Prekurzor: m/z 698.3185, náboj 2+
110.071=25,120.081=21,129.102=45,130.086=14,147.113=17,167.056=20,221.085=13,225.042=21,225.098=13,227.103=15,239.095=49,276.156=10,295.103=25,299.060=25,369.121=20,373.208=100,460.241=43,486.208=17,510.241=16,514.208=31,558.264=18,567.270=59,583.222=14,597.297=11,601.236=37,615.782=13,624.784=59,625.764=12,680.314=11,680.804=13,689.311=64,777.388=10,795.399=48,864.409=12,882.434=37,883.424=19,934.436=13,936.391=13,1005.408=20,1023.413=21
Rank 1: FN(deam)GGHSPTHSPEK
Probability: 99%
PTMs: deamidation on N2
Calculated mass: 1394.6215 Da
Backbone bonds with an ion: 9 of 12
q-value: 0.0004
Source protein: CD2-associated protein (CD2AP, Q9Y5K6)
Protein's organism: Homo sapiens
Order not fixed by the main ion series: G3-H5, P7-T8
Ion assignments: [(147.113, "y1"), (276.156, "y2"), (373.208, "y3"), (460.241, "y4"), (597.297, "y5"), (795.399, "y7"), (882.434, "y8"), (567.270, "y11++"), (624.784, "y12++"), (514.208, "b5"), (601.236, "b6"), (936.391, "b9"), (129.102, "y1-H2O"), (130.086, "y1-NH3"), (777.388, "y7-H2O"), (558.264, "y11-H2O++"), (615.782, "y12-H2O++"), (583.222, "b6-H2O"), (1005.408, "b10-H2O"), (486.208, "a5"), (689.311, "p-H2O++"), (225.098, "internal-HS"), (227.103, "internal-PE"), (110.071, "imm H"), (120.081, "imm F")]

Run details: Organisms in this study: Homo sapiens and Mus musculus. Proteins were cut into peptides with trypsin. Acquisition instrument: Q Exactive.